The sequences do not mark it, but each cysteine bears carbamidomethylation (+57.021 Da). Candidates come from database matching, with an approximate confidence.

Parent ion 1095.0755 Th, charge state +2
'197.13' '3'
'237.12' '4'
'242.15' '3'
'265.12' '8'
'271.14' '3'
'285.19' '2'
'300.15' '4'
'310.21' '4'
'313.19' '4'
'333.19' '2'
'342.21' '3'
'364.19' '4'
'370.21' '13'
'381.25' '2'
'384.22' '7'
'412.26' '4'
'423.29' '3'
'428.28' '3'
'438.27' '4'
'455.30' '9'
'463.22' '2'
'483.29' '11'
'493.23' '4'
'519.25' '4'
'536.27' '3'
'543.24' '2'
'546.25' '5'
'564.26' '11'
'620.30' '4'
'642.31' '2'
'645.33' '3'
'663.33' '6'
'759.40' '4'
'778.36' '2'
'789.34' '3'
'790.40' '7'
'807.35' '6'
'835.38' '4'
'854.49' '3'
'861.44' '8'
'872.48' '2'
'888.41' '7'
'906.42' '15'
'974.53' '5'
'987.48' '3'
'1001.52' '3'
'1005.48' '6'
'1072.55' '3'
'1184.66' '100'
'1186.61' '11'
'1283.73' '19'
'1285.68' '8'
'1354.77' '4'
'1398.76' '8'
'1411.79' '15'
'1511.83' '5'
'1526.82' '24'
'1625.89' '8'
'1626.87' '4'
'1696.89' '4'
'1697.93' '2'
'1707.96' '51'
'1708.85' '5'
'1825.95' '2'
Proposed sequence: TYVEAVDGAVPIIAGITGEGTR (0.99)
Modifications: none; Theoretical neutral mass: 2188.1376 Da; Explained intensity: 61%; Cleavages seen: 15 of 21; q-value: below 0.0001; Observed mass: 2188.136 Da; Stretches of unproven order: T1-Y2, P11-I12, G15-I16, G18-E19, G20-R22
Interpreted peaks:
y12	1184.66
y16	1526.82
y13	1283.73
b9	906.42
y15	1411.79
b5	564.26
y9	861.44
b2	265.12
y17	1625.89
b9-H2O	888.41
y8	790.40
b6	663.33
b10	1005.48
b5-H2O	546.25
y10	974.53
b3	364.19
y14	1354.77
int VEA	300.15
int VPI	310.21
b8	835.38
b4	493.23
y6	620.30
y5	519.25
a2	237.12
b6-H2O	645.33
int VPII	423.29
b10-H2O	987.48
int VP	197.13
a5	536.27
y3	333.19
int YVEA	463.22
b7	778.36
int AVPI	381.25
y19	1825.95
Probable co-eluting peptide: AVAAGIPVILVNAEINQEGLAK [z=2] - b3 242.15, b4 313.19, b5 370.21, b6 483.29, y7 759.40, y8 872.48, y9 1001.52, y11 1186.61, y12 1285.68, y13 1398.76, y16 1707.96

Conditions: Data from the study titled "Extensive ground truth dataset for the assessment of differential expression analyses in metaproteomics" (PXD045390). Digestion of the proteins employed trypsin. Fragment spectra were generated by HCD and measured on Orbitrap Exploris 480.